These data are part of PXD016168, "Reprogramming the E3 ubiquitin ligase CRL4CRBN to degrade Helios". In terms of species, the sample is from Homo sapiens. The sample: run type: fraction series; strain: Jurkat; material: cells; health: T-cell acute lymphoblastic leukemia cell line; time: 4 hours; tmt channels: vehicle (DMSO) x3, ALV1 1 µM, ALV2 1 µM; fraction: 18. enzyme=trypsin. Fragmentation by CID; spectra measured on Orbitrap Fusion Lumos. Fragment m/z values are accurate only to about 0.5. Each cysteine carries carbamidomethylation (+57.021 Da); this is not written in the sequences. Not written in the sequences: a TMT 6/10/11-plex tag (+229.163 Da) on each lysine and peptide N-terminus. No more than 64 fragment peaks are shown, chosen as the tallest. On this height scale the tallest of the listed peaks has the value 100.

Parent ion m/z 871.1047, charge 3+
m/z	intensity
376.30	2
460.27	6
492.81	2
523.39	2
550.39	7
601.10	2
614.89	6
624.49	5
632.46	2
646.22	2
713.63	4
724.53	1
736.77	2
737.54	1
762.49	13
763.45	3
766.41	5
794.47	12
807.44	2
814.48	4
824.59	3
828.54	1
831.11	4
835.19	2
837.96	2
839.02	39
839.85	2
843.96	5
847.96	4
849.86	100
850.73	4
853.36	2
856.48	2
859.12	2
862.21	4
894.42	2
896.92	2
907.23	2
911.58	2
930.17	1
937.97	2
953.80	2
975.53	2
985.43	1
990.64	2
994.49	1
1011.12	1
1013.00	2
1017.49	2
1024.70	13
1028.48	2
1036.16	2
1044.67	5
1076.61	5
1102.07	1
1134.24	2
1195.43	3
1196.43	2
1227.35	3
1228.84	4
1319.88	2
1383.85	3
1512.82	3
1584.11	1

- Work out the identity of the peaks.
  y1 +K at 376.30, y2 +F at 523.39, y3 +T at 624.49, y5 +SI at 824.59, y7 +AE at 1024.70, y10 +PM[Oxidation]D at 1383.85, y11 +E at 1512.82, y12 2+ +D at 814.48, y17 2+ at 1076.61, b2 +DD at 460.27, b8 2+ at 550.39, b9 2+ +E at 614.89, b12 2+ +PM[Oxidation]D at 794.47, b14 2+ +AE at 894.42

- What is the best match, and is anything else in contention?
  * DDATPVRDEPM[Oxidation]DAESITFK (prob. 0.99)

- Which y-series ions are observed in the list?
  y1, y2, y3, y5, y7, y10, y11, y12 and y17.

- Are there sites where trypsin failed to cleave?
  1, after R7.